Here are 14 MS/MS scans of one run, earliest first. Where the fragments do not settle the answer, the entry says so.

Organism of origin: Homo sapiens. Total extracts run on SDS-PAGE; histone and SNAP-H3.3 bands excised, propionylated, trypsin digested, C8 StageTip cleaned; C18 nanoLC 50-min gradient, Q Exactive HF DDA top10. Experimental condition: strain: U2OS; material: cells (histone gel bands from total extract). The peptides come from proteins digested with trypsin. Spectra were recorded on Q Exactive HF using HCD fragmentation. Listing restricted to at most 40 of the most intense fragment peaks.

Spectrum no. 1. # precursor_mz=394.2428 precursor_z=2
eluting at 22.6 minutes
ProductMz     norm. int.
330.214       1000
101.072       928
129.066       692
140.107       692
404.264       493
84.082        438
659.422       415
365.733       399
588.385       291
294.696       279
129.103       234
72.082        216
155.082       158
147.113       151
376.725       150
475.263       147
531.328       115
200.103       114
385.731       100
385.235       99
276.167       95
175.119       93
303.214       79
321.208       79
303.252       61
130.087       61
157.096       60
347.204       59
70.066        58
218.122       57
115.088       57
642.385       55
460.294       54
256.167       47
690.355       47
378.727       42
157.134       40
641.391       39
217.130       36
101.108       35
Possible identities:
  GAAK(+56.03)TRK, probability 90%
Modified residues: propionylation on K4
Identified fragments: 84.082 imm K-NH3 | 101.072 a2 | 101.108 imm K | 129.066 b2 | 129.103 y1-H2O | 130.087 y1-NH3 | 147.113 y1 | 200.103 b3 | 256.167 AK(+56.03) internal | 294.696 y4(2+) | 303.214 y2 | 321.208 y5-H2O(2+) | 330.214 y5(2+) | 365.733 y6(2+) | 385.235 parent-H2O(2+) | 385.731 parent-NH3(2+) | 404.264 y3 | 588.385 y4 | 659.422 y5

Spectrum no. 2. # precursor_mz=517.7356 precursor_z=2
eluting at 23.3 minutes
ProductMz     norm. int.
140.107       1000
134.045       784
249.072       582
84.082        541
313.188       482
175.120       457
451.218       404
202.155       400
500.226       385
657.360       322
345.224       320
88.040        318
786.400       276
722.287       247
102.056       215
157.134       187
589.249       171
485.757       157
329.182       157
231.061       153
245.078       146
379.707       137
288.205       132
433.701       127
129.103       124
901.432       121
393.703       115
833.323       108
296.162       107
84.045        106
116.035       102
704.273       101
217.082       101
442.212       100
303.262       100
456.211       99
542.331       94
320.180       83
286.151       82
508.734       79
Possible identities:
  K(+56.03)QKTDEDD, probability 85%
Modified residues: propionylation on K1
Identified fragments: 84.045 imm E-H2O | 84.082 imm K-NH3 | 88.040 imm D | 102.056 imm E | 116.035 y1-H2O | 134.045 y1 | 157.134 a1 | 217.082 TD internal | 231.061 y2-H2O | 245.078 DE internal | 249.072 y2 | 296.162 b2-NH3 | 313.188 b2 | 320.180 b5-H2O(2+) | 329.182 b5(2+) | 393.703 b6(2+) | 442.212 b7-H2O(2+) | 451.218 b7(2+) | 508.734 parent-H2O(2+) | 542.331 b4 | 657.360 b5 | 704.273 y6-H2O | 722.287 y6 | 786.400 b6 | 833.323 y7-NH3 | 901.432 b7

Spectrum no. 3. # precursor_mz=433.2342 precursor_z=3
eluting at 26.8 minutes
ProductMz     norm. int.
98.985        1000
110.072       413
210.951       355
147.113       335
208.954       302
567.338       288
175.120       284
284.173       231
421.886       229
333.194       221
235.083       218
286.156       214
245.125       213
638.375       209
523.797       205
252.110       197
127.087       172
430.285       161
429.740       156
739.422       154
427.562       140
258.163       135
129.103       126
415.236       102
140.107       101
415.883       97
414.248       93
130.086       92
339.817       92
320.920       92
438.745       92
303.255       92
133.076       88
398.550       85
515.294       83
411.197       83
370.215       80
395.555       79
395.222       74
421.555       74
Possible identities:
  NHGIHTAHK(+56.03)AR, probability 90%
Modified residues: propionylation on K9
Identified fragments: 110.072 imm H | 175.120 y1 | 235.083 b2-NH3 | 252.110 b2 | 284.173 y4(2+) | 370.215 y6(2+) | 395.222 y10(3+) | 395.555 y10(3+)+i | 427.562 parent-NH3(3+) | 429.740 y7-H2O(2+) | 438.745 y7(2+) | 523.797 y9(2+) | 567.338 y4 | 638.375 y5 | 739.422 y6

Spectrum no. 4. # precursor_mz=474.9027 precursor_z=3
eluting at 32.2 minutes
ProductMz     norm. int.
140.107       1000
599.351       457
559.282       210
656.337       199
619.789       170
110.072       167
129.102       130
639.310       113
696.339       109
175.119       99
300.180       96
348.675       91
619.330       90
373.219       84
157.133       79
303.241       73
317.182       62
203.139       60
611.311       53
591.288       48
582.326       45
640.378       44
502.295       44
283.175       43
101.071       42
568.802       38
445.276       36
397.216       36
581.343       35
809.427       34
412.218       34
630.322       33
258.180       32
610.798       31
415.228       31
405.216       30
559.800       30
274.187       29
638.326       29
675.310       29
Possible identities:
  K(+56.03)GDQELHGEPTR, probability 90%
Modified residues: propionylation on K1
Identified fragments: 101.071 imm Q | 110.072 imm H | 157.133 a1 | 175.119 y1 | 348.675 y6(2+) | 373.219 y3 | 405.216 y7(2+) | 559.282 y5 | 619.789 y11(2+) | 696.339 y6 | 809.427 y7

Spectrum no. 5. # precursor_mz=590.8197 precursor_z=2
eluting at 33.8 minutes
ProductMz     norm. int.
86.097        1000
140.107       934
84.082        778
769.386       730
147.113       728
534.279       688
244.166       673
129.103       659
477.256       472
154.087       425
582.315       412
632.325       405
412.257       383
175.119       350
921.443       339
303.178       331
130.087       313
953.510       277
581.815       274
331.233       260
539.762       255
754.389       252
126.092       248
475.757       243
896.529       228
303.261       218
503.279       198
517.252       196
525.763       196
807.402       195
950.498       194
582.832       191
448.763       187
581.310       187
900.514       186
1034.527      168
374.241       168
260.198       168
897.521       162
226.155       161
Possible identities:
  LNK(+56.03)HEENLK, probability 90%
Modified residues: propionylation on K3
Identified fragments: 84.082 imm K-NH3 | 86.097 imm L/I | 129.103 y1-H2O | 130.087 y1-NH3 | 147.113 y1 | 260.198 y2 | 374.241 y3 | 412.257 b3 | 477.256 y7(2+) | 503.279 y4 | 525.763 y8-NH3(2+) | 534.279 y8(2+) | 581.815 parent-H2O(2+) | 632.325 y5 | 769.386 y6 | 807.402 b6 | 921.443 b7 | 953.510 y7 | 1034.527 b8

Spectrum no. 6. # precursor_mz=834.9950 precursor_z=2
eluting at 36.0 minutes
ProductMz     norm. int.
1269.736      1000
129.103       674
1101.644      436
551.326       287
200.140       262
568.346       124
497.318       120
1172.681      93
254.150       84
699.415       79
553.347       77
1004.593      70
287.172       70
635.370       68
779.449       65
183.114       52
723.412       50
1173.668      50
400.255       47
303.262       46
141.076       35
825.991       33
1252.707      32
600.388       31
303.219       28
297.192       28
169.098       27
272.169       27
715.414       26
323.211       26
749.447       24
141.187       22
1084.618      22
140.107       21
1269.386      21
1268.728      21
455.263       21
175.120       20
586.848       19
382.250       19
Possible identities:
  LSAKPAPPKPEPK(+56.03)PR, probability 75%
  LSAKPAPPK(+56.03)PEPKPR, probability 10%
The site of the modification is ambiguous.
Identified fragments (top candidate): 169.098 PA internal | 175.120 y1 | 183.114 b2-H2O | 200.140 AK internal | 254.150 b3-H2O | 272.169 y2 | 287.172 SAK internal | 297.192 AKP internal | 323.211 PPK internal | 382.250 b4-H2O | 400.255 b4 | 551.326 y9(2+) | 553.347 y4 | 568.346 b6 | 586.848 y10(2+) | 635.370 y11(2+) | 699.415 b13(2+) | 779.449 y6 | 825.991 parent-H2O(2+) | 1004.593 y8 | 1084.618 y9-NH3 | 1101.644 y9 | 1172.681 y10 | 1252.707 y11-NH3 | 1269.736 y11

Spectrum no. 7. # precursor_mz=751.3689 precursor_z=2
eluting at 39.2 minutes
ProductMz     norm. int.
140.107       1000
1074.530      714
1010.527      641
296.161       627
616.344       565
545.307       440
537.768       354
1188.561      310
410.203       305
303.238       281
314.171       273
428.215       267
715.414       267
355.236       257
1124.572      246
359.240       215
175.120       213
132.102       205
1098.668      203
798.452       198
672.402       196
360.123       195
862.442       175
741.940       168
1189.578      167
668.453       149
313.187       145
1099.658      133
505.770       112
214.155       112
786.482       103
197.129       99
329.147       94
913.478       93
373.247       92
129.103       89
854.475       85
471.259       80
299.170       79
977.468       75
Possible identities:
  EK(+56.03)NPDM(+15.99)VAGEK(+56.03)R, probability 90%
Modified residues: propionylation on K2, oxidation on M6 and propionylation on K11
Identified fragments: 175.120 y1 | 296.161 b2-H2O | 299.170 K(+56.03)N internal | 314.171 b2 | 359.240 y2 | 360.123 PDM(+15.99) internal | 410.203 b3-H2O | 428.215 b3 | 471.259 y3-NH3 | 505.770 y9-CH4SO(2+) | 537.768 y9(2+) | 545.307 y4 | 616.344 y5 | 715.414 y6 | 798.452 y7-CH4SO | 862.442 y7 | 913.478 y8-CH4SO | 977.468 y8 | 1010.527 y9-CH4SO | 1074.530 y9 | 1124.572 y10-CH4SO | 1188.561 y10

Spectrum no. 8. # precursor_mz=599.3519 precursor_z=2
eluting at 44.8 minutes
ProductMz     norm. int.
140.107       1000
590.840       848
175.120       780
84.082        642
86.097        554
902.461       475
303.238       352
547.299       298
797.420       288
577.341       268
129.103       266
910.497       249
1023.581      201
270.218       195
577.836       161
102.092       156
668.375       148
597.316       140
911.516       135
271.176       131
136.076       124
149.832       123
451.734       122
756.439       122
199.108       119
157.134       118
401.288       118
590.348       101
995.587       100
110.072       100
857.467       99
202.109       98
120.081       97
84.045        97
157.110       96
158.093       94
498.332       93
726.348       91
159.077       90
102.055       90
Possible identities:
  RK(+56.03)TPEELLR, probability 90%
Modified residues: propionylation on K2
Identified fragments: 84.045 imm E-H2O | 86.097 imm L/I | 102.055 imm E | 157.110 y1-H2O | 158.093 y1-NH3 | 175.120 y1 | 271.176 y2-NH3 | 401.288 y3 | 590.348 parent-H2O(2+) | 590.840 parent-NH3(2+) | 668.375 b5 | 756.439 y6 | 797.420 b6 | 857.467 y7 | 910.497 b7 | 995.587 a8 | 1023.581 b8

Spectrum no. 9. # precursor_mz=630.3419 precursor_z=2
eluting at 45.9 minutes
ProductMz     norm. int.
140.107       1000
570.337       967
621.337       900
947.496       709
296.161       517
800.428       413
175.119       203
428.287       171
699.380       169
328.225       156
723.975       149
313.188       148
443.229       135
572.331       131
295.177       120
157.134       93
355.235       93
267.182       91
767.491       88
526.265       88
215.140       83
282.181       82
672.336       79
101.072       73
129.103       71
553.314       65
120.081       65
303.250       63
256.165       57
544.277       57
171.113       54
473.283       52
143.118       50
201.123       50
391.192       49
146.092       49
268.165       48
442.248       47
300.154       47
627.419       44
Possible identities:
  QK(+56.03)FTEPGAGLR, probability 90%
Modified residues: propionylation on K2
Identified fragments: 101.072 a1 | 120.081 imm F | 143.118 GL-CO internal | 171.113 GL internal | 175.119 y1 | 295.177 b2-H2O | 296.161 b2-NH3 | 313.188 b2 | 442.248 b3-H2O | 443.229 b3-NH3 | 473.283 y5 | 544.277 b4-NH3 | 553.314 y6-NH3 | 570.337 y6 | 621.337 parent-H2O(2+) | 672.336 b5-H2O | 699.380 y7 | 800.428 y8 | 947.496 y9

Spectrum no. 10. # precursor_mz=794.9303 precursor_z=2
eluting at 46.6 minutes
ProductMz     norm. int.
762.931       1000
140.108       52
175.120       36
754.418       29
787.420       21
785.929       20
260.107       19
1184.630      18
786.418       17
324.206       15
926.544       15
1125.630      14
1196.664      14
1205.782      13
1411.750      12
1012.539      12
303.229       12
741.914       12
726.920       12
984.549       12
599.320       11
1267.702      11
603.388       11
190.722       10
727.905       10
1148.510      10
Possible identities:
  K(+56.03)REELSNVLAAM(+15.99)R, probability 35%
Identified fragments: 175.120 y1 | 324.206 b2-NH3 | 599.320 b4 | 762.931 parent-CH4SO(2+) | 785.929 parent-H2O(2+) | 786.418 parent-NH3(2+) | 926.544 y9-CH4SO | 984.549 a8 | 1012.539 b8 | 1125.630 b9 | 1184.630 y11-CH4SO | 1196.664 b10 | 1267.702 b11

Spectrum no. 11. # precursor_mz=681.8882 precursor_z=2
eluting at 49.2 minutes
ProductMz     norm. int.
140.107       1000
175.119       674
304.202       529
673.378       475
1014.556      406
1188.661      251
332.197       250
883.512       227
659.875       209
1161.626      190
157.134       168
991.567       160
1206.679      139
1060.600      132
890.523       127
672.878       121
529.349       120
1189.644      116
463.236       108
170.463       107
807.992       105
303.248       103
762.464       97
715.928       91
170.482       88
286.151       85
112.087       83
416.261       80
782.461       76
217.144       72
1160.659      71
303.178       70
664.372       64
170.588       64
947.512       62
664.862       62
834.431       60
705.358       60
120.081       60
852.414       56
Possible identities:
  K(+56.03)FMTNRLLQR, probability 90%
Modified residues: propionylation on K1
Identified fragments: 112.087 imm R-NH3 | 120.081 imm F | 157.134 a1 | 175.119 y1 | 286.151 y2-NH3 | 303.178 y2 | 304.202 a2 | 332.197 b2 | 416.261 y3 | 463.236 b3 | 529.349 y4 | 672.878 parent-H2O(2+) | 673.378 parent-NH3(2+) | 782.461 y6-NH3 | 834.431 b6 | 883.512 y7-NH3 | 947.512 b7 | 1014.556 y8-NH3 | 1060.600 b8 | 1160.659 a9 | 1161.626 y9-NH3 | 1188.661 b9

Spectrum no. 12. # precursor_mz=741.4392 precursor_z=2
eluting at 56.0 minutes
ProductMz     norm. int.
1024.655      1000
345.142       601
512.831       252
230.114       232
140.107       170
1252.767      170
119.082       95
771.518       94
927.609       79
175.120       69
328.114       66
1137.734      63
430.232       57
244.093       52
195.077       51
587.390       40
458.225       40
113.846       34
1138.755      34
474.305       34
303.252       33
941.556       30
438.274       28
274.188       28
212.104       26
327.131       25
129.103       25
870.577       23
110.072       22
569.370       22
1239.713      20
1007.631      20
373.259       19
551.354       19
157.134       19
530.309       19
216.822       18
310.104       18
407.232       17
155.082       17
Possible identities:
  TQDLPGVK(+56.03)LTVVR, probability 90%
Modified residues: propionylation on K8
Identified fragments: 155.082 PG internal | 175.120 y1 | 212.104 b2-H2O | 230.114 b2 | 244.093 QD internal | 274.188 y2 | 327.131 b3-H2O | 328.114 b3-NH3 | 345.142 b3 | 373.259 y3 | 430.232 a4 | 438.274 PGVK(+56.03) internal | 458.225 b4 | 474.305 y4 | 512.831 y9(2+) | 551.354 PGVK(+56.03)L internal | 569.370 y10(2+) | 587.390 y5 | 771.518 y6 | 870.577 y7 | 927.609 y8 | 1007.631 y9-NH3 | 1024.655 y9 | 1137.734 y10 | 1252.767 y11

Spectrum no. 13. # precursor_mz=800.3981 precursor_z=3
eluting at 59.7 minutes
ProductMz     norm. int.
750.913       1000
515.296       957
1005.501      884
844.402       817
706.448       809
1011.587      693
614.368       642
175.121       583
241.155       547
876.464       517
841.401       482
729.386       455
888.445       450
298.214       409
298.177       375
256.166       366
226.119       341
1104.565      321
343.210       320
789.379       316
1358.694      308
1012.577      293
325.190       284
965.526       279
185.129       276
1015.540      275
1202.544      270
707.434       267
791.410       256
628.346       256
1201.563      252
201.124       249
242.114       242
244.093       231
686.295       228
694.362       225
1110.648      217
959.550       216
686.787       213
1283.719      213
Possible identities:
  (+56.03)-KTQPYDVYDQVEFDVPVGSR isolated at M+1, probability 30%
  K(+56.03)TQPYDVYDQVEFDVPVGSR isolated at M+1, probability 10%
The site of the modification is ambiguous.
Identified fragments (top candidate): 175.121 y1 | 185.129 b1 | 515.296 y5 | 614.368 y6 | 729.386 y7 | 789.379 b6 | 876.464 y8 | 888.445 b7 | 1005.501 y9 | 1104.565 y10

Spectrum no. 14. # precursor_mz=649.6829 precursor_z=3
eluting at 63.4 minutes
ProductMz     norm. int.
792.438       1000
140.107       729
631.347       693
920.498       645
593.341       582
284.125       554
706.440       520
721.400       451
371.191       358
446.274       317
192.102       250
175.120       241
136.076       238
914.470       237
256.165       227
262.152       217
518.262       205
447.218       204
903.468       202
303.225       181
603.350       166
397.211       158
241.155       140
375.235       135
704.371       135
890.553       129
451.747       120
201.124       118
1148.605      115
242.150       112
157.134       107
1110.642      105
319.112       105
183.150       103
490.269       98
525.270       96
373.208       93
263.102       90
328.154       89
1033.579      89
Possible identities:
  AK(+56.03)DFLPADIQAQFAISR, probability 90%
Modified residues: propionylation on K2
Identified fragments: 175.120 y1 | 201.124 IS internal | 242.150 IQ internal | 256.165 b2 | 262.152 y2 | 263.102 DF internal | 284.125 PAD internal | 371.191 b3 | 375.235 y3 | 397.211 LPAD internal | 446.274 y4 | 451.747 y8-H2O(2+) | 490.269 a4 | 518.262 b4 | 525.270 PADIQ internal | 593.341 y5 | 603.350 a5 | 631.347 b5 | 704.371 y6-NH3 | 721.400 y6 | 792.438 y7 | 903.468 y8-NH3 | 914.470 b8 | 920.498 y8 | 1033.579 y9 | 1148.605 y10